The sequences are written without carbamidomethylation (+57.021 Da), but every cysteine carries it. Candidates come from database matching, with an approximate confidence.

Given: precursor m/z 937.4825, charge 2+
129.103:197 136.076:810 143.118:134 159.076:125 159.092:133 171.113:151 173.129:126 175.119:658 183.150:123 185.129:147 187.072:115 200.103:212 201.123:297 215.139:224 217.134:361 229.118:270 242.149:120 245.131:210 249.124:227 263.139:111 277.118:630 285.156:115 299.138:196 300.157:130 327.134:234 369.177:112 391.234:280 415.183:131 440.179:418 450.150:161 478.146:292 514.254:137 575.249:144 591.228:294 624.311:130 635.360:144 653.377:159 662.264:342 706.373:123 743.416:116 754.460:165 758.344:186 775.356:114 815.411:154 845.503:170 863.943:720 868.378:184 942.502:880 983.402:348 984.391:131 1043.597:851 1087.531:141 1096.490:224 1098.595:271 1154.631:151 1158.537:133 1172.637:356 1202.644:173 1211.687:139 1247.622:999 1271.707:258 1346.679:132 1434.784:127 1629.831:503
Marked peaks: y3 +PFK (391.234), y5 +ML (635.360), y7 +PI (845.503), y9 +PT (1043.597), y10 +E (1172.637), y11 +V (1271.707), y12 +Y (1434.784), y14(2+) +EY (863.943), b2 +FE (277.118), b3 +Y (440.179), y1-H2O (129.103), y10-H2O (1154.631), a2 (249.124), imm. Y (136.076)
Interpretation: FEYYVEPTPIMLPFK (99%)
PTMs: none; Chemical formula: C93H132N16O23S; Theoretical neutral mass: 1872.9372 Da; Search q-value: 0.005; Precursor neutral mass: 1872.950 Da; Termini: one end was not made by the enzyme; Residues whose order the peaks leave open: P7-T8, P9-I10, M11-L12, P13-K15

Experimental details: Digestion protease: trypsin. The peptide ions were fragmented by HCD; the mass spectrometer was Q Exactive.